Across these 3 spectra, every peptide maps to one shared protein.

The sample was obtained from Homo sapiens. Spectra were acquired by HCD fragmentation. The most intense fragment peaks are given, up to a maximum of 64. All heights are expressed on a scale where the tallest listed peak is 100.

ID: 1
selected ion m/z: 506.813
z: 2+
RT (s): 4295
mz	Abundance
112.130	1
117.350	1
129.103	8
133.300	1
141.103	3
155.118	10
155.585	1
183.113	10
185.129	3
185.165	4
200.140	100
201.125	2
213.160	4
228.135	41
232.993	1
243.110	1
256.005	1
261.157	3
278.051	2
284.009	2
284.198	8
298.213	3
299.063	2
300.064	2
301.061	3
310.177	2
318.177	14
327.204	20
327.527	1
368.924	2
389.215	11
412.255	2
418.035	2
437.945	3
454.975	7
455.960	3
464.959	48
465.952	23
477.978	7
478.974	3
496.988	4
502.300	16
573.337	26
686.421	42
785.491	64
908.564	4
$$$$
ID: NIVIALAGNK (near certain, 99%)
Annotated peaks: 129.10 y1-H2O, 185.13 int. IA, 185.17 int. IV-CO, 200.14 a2, 213.16 int. IV, 228.14 b2, 243.11 int. AGN, 261.16 y2, 284.20 int. VIA, 298.21 int. IAL, 310.18 b3-NH3, 318.18 y3, 327.20 b3, 389.22 y4, 502.30 y5, 573.34 y6, 686.42 y7, 785.49 y8

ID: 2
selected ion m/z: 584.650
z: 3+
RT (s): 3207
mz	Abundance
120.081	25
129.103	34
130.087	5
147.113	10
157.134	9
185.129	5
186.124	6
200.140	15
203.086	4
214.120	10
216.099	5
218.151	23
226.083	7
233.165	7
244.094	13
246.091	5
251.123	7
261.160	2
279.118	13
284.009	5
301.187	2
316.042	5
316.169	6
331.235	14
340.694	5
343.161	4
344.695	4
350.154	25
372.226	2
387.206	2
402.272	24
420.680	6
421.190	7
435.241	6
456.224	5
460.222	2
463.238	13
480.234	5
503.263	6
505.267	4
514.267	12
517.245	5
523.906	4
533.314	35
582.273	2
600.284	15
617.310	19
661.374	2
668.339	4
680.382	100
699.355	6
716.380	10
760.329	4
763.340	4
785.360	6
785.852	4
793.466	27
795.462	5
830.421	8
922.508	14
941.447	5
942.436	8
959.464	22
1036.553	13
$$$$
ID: AKTAMNVNEIFMAIAK (very likely, 90%)
Annotated peaks: 120.08 immonium F, 129.10 y1-H2O, 130.09 y1-NH3, 147.11 y1, 157.13 int. AI-CO, 185.13 int. AI, 186.12 int. NV-CO, 200.14 b2, 203.09 int. AM, 214.12 int. NV, 216.10 int. NE-CO, 218.15 y2, 226.08 int. NE-H2O, 233.17 int. IF-CO, 244.09 int. NE, 246.09 int. MN, 251.12 int. FM-CO, 261.16 int. IF, 279.12 int. FM, 301.19 b3, 316.17 int. MAI, 331.24 y3, 340.69 y6++, 343.16 int. VNE, 350.15 int. FMA, 372.23 b4, 387.21 int. MAIA, 402.27 y4, 463.24 int. IFMA, 480.23 b9++, 503.26 b5, 533.31 y5, 600.28 b6-NH3, 617.31 b6, 680.38 y6, 699.36 b7-NH3, 716.38 b7, 793.47 y7, 830.42 b8, 922.51 y8, 941.45 b9-H2O, 942.44 b9-NH3, 959.46 b9, 1036.55 y9

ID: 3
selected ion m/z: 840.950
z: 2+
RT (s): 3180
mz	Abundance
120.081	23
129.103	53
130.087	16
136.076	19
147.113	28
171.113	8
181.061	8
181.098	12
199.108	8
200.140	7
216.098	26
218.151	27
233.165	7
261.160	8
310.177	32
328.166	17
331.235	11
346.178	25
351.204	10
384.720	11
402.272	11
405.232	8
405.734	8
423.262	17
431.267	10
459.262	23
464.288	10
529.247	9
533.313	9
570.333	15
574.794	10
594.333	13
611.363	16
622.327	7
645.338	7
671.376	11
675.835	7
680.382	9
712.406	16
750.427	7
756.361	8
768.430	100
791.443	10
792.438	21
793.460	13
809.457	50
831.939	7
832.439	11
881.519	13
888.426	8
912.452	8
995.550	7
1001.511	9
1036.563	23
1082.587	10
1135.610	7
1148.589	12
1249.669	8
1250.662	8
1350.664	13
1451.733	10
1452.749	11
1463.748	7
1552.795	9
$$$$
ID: KTAMNVNEIFMAIAK (near certain, 99%)
Annotated peaks: 120.08 immonium F, 129.10 y1-H2O, 130.09 y1-NH3, 147.11 y1, 200.14 y2-H2O, 218.15 y2, 331.24 y3, 402.27 y4, 529.25 b5-NH3, 533.31 y5, 574.79 b10++, 645.34 b6, 675.84 b12++, 680.38 y6, 793.46 y7, 831.94 precursor-H2O++, 832.44 precursor-NH3++, 888.43 b8, 1001.51 b9, 1036.56 y9, 1135.61 y10, 1148.59 b10, 1249.67 y11, 1350.66 b12, 1451.73 y13, 1463.75 b13, 1552.80 y14

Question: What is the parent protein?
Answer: Ras-related protein Rab-5C (RAB5C, P51148).

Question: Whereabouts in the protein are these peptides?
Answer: NIVIALAGNK (126-135), AKTAMNVNEIFMAIAK (165-180), KTAMNVNEIFMAIAK (166-180).

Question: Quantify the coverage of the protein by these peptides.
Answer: The peptides include 26 of the 216 residues of the protein (12%).